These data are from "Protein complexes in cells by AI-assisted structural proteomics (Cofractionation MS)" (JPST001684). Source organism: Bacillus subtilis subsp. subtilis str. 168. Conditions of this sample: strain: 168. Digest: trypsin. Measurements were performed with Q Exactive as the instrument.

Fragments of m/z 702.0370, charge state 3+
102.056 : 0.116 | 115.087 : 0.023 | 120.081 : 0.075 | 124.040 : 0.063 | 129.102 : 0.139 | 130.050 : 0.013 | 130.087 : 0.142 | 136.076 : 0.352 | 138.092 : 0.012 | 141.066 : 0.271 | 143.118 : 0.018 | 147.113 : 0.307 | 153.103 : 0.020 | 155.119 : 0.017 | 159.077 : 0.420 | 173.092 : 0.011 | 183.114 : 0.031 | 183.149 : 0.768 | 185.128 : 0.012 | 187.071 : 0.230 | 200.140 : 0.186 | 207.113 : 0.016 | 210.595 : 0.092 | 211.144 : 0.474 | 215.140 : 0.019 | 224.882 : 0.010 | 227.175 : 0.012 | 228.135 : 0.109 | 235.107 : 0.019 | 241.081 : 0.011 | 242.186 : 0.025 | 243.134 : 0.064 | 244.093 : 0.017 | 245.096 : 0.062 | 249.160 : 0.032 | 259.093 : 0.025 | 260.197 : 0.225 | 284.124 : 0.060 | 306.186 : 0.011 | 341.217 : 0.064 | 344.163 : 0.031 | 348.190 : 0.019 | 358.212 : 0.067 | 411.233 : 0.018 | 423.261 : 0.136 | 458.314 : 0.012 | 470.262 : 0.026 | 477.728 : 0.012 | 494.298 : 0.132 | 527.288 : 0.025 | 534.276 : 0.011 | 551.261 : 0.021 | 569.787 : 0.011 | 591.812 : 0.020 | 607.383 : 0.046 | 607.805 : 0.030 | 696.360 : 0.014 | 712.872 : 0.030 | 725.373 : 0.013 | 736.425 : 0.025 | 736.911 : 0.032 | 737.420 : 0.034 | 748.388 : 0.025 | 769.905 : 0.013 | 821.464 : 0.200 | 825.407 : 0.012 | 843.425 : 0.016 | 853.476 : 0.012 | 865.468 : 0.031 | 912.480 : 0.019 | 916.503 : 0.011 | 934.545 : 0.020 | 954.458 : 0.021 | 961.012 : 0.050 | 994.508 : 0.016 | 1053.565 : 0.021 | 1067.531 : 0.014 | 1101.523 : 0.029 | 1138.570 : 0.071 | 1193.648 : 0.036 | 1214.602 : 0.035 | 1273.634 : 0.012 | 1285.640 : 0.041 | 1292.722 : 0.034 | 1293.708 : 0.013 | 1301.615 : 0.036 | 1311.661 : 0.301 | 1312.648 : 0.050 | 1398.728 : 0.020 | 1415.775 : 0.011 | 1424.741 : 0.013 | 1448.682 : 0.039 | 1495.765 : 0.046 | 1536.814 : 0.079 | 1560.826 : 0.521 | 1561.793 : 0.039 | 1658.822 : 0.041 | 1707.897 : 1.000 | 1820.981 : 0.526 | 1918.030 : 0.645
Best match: GEPLFPRLEAEEEIAYIK
Certainty: uncertain, 50%
Not ruled out: GEPLFPRIEAEEEIAYIK (uncertain, 50%)
Mass alone cannot separate the I and L versions.
Labelled peaks for the first candidate: 102.056 imm(E), 120.081 imm(F), 129.102 y1-H2O, 130.087 y1-NH3, 136.076 imm(Y), 147.113 y1, 159.077 a2, 183.149 int PL-CO, 185.128 int IA, 187.071 b2, 207.113 int AY-CO, 211.144 int PL, 215.140 int LE-CO, 235.107 int AY, 241.081 int EE-H2O, 242.186 y2-H2O, 243.134 int LE, 259.093 int EE, 260.197 y2, 284.124 b3, 348.190 int IAY, 358.212 int PLF, 423.261 y3, 494.298 y4, 607.383 y5, 696.360 precursor-NH3(3+), 736.425 y6, 865.468 y7, 994.508 y8, 1560.826 y13, 1707.897 y14, 1820.981 y15, 1918.030 y16